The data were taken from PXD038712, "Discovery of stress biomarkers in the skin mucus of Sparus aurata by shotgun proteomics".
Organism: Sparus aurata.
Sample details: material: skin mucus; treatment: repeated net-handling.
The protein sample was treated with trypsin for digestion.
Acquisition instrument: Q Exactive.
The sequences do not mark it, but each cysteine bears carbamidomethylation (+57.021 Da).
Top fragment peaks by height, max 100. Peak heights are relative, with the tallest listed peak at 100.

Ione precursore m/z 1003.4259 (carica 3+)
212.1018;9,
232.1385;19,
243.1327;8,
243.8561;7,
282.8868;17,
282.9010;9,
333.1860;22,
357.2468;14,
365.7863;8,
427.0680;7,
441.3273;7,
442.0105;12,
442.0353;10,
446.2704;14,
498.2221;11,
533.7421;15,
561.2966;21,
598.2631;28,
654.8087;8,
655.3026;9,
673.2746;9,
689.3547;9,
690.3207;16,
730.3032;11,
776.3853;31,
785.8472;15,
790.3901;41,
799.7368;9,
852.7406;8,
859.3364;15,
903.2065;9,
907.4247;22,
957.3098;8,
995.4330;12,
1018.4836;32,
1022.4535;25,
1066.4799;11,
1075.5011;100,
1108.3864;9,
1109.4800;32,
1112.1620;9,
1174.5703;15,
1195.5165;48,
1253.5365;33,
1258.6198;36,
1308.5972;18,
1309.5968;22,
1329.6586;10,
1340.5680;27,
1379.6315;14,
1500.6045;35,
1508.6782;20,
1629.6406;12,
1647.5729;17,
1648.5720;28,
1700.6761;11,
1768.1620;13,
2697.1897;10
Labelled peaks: 232.1385 (y2), 333.1860 (y3), 446.2704 (y4), 561.2966 (y5), 689.3547 (y6), 776.3853 (y7), 907.4247 (y8), 1022.4535 (y9), 1109.4800 (y10), 1253.5365 (y12), 1340.5680 (y13), 1500.6045 (y14), 1629.6406 (y15), 1700.6761 (y16), 995.4330 (b10), 498.2221 (b10²⁺), 1066.4799 (b11), 533.7421 (b11²⁺), 1195.5165 (b12), 598.2631 (b12²⁺), 1308.5972 (b13), 654.8087 (b13²⁺), 1379.6315 (b14), 690.3207 (b14²⁺), 1508.6782 (b15), 243.1327 (EI internal), 1309.5968 (b13+i)
Possible sequences: {"VHPGTTGTEDAEIAECSGSSDMSQDLTGR": "90%"}
Modifications: only the fixed ones
Monoisotopic mass: 3007.2771 Da
Share of listed intensity explained: 51%
Bonds covered: 17 of 28
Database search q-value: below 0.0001
Measured neutral mass: 3007.256 Da